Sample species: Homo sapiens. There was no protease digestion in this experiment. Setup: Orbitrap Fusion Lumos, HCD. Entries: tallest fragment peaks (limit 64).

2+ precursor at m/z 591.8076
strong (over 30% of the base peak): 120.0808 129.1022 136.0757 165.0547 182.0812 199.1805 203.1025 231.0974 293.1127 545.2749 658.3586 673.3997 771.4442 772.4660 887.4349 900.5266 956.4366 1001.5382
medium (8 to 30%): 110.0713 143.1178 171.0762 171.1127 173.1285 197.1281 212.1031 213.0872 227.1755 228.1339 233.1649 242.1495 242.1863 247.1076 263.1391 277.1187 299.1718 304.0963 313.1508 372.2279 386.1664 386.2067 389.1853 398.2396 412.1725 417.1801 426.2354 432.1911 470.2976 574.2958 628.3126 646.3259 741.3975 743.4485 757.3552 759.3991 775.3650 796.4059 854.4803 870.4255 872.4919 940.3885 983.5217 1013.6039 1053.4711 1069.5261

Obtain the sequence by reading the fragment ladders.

For precursor m/z 591.8076 and charge 2+: neutral mass 1181.601 Da.

Stepping through the y ions from the C-terminus, beginning from water plus a proton (19.018):
y1 182.0812: +163.0634 = Y
y3 412.1725: +230.0913 = perhaps E + T, or M + V (order unknown)
y(n) 956.4366: +544.2641 = unidentified residues
y(n) 1069.5261: +113.0895 = L/I
Beyond the last y ion, up to the whole peptide (MH+): 113.08 = L/I

The b series is read from the N-terminus and starts from a proton (1.007):
b2 227.1755: +226.1682 = maybe L/I + L/I
b4 470.2976: +243.1221 = perhaps D + K, or R + S (order unknown)
b6 658.3586: +188.0610 = perhaps G + M, or S + T (order unknown)
b7 771.4442: +113.0856 = L/I
b8 872.4919: +101.0477 = T
b9 1001.5382: +129.0463 = E
How far from the last b ion to MH+ minus water? 163.06 = Y

Sequence with mass gaps: LL[243.1221][188.0610]LTEY. L = Leu or Ile.

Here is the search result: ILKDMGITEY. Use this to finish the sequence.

Gap 243.1221 -> KD (243.122)
Gap 188.0610 -> MG (188.062)
Peptide mass: 1181.600 Da (calculated).

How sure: very strong
Interpreted peaks:
mz,ion
136.08,imm. Y
182.08,y1
199.18,a2
227.18,b2
293.11,y2-H2O
304.10,int DMG
412.17,y3
417.18,int DMGI
432.19,int KDMG
470.30,b4
658.36,b6
743.45,a7
771.44,b7
854.48,b8-H2O
872.49,b8
956.44,y8
983.52,b9-H2O
1001.54,b9
1069.53,y9